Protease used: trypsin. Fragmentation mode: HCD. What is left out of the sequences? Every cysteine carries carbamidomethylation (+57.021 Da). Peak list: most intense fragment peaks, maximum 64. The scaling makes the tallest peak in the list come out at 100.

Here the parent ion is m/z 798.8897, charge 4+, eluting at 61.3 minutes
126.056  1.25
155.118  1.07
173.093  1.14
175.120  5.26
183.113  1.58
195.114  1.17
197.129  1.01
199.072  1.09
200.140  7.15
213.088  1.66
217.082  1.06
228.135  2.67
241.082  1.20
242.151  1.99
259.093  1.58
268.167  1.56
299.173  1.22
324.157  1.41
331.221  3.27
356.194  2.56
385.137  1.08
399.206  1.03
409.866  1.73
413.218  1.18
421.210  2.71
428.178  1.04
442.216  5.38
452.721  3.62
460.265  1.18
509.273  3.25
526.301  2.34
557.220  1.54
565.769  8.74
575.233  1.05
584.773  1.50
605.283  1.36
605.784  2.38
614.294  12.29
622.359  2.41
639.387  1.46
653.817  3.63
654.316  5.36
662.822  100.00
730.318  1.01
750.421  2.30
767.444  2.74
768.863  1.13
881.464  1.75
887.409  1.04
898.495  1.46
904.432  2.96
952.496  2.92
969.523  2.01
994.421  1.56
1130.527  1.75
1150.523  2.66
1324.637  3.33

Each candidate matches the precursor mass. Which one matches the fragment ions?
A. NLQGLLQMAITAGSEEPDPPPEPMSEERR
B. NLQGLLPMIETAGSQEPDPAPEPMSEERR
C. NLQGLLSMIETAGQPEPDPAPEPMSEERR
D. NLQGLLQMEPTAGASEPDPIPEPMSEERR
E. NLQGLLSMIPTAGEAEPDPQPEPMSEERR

Pick A, NLQGLLQMAITAGSEEPDPPPEPMSEERR. Matches among the b and y ions: 20 for A, 12 for B, 12 for C, 14 for D and 12 for E.

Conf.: firm, 99%
What each peak is:
175.120	y(1)
331.221	y(2)
460.265	y(3)
904.432	y(7)
452.721	y(7) 2+
1130.527	y(9)
565.769	y(9) 2+
614.294	y(10) 2+
409.866	y(10) 3+
1324.637	y(11)
662.822	y(11) 2+
442.216	y(11) 3+
768.863	y(13) 2+
228.135	b(2)
356.194	b(3)
413.218	b(4)
526.301	b(5)
639.387	b(6)
767.444	b(7)
969.523	b(9)
887.409	y(7)-NH3
605.784	y(10)-NH3 2+
653.817	y(11)-H2O 2+
509.273	b(5)-NH3
622.359	b(6)-NH3
750.421	b(7)-NH3
881.464	b(8)-NH3
952.496	b(9)-NH3
200.140	a(2)
173.093	int. TA
195.114	int. PP
199.072	int. SE-H2O
213.088	int. PD
217.082	int. SE
241.082	int. EE-H2O
242.151	int. LQ
259.093	int. EE
299.173	int. LQG
324.157	int. PPE
421.210	int. PPPE
730.318	int. PMSEER
654.316	y(11)-H2O 2+ isotope